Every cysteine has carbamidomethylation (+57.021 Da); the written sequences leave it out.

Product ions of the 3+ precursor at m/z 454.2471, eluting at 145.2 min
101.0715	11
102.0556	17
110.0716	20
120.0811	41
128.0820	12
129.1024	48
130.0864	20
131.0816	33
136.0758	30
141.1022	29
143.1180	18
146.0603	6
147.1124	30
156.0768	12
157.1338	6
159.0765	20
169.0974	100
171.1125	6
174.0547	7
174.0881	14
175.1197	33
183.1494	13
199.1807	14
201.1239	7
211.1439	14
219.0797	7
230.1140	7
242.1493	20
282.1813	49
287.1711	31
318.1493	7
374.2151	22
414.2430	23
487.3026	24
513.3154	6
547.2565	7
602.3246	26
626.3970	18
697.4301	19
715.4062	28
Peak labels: 175.1197 is y1 +R, 374.2151 is y3 +AQ, 487.3026 is y4 +L, 602.3246 is y5 +D, 715.4062 is y6 +L, 159.0765 is b2 +SA, 230.1140 is b3 +A, 547.2565 is b6 +VM[Oxidation]A, 131.0816 is a2, 242.1493 is internal-AAV, 318.1493 is internal-AVM[Oxidation], 101.0715 is imm(Q)
Top hit: SAAVM[Oxidation]AVLDLAQR
Confidence: 99%
Modified residues: oxidation on M5
Precursor mass error: +1.1 ppm
Share of listed intensity explained: 28%
Backbone bonds with an ion: 8 of 12
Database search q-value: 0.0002
From protein: NADH dehydrogenase [ubiquinone] flavoprotein 2, mitochondrial (NDUFV2, B5G0Q5)
Position in protein: 71-83
Organism: Taeniopygia guttata

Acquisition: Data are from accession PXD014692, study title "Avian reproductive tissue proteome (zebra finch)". Sample from Taeniopygia guttata. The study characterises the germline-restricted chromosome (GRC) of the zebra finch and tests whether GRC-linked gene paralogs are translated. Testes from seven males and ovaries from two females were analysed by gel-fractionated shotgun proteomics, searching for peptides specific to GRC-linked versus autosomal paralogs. The sample: run type: fraction series; extract: RIPA buffer protein extract, SDS-PAGE in-gel tryptic digest. Protease used: trypsin. Mass spectrometer: Q Exactive. Fragmentation method: HCD.